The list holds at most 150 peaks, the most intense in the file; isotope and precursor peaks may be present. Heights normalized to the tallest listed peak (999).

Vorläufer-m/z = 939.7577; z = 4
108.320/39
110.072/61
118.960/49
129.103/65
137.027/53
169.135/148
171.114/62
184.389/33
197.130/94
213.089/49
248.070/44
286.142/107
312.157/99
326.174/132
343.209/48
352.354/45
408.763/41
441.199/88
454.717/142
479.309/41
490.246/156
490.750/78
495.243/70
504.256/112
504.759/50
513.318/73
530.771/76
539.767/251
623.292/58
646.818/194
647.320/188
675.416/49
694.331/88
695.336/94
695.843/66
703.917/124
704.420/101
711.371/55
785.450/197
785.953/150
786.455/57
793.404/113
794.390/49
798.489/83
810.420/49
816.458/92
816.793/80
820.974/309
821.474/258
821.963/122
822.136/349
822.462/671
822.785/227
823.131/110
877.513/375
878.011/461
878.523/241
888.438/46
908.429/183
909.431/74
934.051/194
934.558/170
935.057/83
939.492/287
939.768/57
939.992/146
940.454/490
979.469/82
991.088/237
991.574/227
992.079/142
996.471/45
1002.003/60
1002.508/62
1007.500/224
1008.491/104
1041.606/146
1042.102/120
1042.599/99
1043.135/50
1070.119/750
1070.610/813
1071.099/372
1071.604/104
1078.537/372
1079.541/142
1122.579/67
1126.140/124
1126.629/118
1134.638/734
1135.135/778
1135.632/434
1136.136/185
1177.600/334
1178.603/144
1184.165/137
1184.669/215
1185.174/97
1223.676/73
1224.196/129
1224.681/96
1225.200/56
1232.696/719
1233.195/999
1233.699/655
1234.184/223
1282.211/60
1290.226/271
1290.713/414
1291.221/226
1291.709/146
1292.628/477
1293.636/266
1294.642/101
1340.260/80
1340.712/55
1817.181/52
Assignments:
110.07 → H immonium
129.10 → a2
169.14 → int. PV-CO
171.11 → int. AV
197.13 → int. PV
213.09 → int. DP
286.14 → int. AVD
312.16 → int. VDP
326.17 → int. PVE
343.21 → y3
441.20 → int. DPVE
454.72 → b10++
495.24 → b11-H2O++
504.26 → b11++
504.76 → b11++ 13C
513.32 → y5
530.77 → b12-H2O++
539.77 → b12++
623.29 → b7
646.82 → b14++
647.32 → b14++ 13C
675.42 → y13++
694.33 → b8
695.34 → b15++
695.84 → b15++ 13C
703.92 → y14++
704.42 → y14++ 13C
785.45 → y15++
785.95 → y15++ 13C
786.46 → y15++ 13C2
793.40 → b9
798.49 → y8
820.97 → y16++
821.47 → y16++ 13C
822.14 → y24+++
877.51 → y17++
878.01 → y17++ 13C
888.44 → b19++
908.43 → b10
909.43 → b10 13C
934.05 → y18++
934.56 → y18++ 13C
935.06 → y18++ 13C2
991.09 → y19++
1002.00 → b21++
1002.51 → b21++ 13C
1007.50 → b11
1041.61 → y20++
1042.10 → y20++ 13C
1042.60 → y20++ 13C2
1070.12 → y21++
1078.54 → b12
1079.54 → b12 13C
1126.14 → y22-NH3++
1134.64 → y22++
1135.14 → y22++ 13C
1135.63 → y22++ 13C2
1136.14 → y22++ 13C3
1177.60 → b13
1178.60 → b13 13C
1184.17 → y23++
1184.67 → y23++ 13C
1185.17 → y23++ 13C2
1223.68 → y24-H2O++
1224.20 → y24-NH3++
1232.70 → y24++
1233.20 → y24++ 13C
1233.70 → y24++ 13C2
1290.23 → y25++
1292.63 → b14
1293.64 → b14 13C
1294.64 → b14 13C2
Rank 1: VGSGQGHAVDVAVDPVEGTNLLAYGRPNAISVVGIAPR, probability 99%
Theoretical neutral mass: 3754.9755 Da
Error: +7.0 ppm
Share of listed intensity explained: 69%
Cleavages seen: 22 of 37
Protein match: Fructose-1,6-bisphosphatase (glpX, A0A4P6HK95)
Order not fixed by the main ion series: V1-H7, R26-I30, S31-V33, G34-I35, A36-R38

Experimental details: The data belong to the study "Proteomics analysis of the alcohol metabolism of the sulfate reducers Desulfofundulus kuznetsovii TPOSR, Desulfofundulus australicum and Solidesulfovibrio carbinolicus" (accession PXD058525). Sample conditions: material: cells; genotype: wild type; treatment: electron donor: ethanol; dose: 20 mM; medium: sulfate basal medium with cobalt and vitamin B12; time: mid-exponential phase. Peptides were produced with trypsin as the protease. The spectra come from Orbitrap Exploris 480, and fragmentation was by HCD.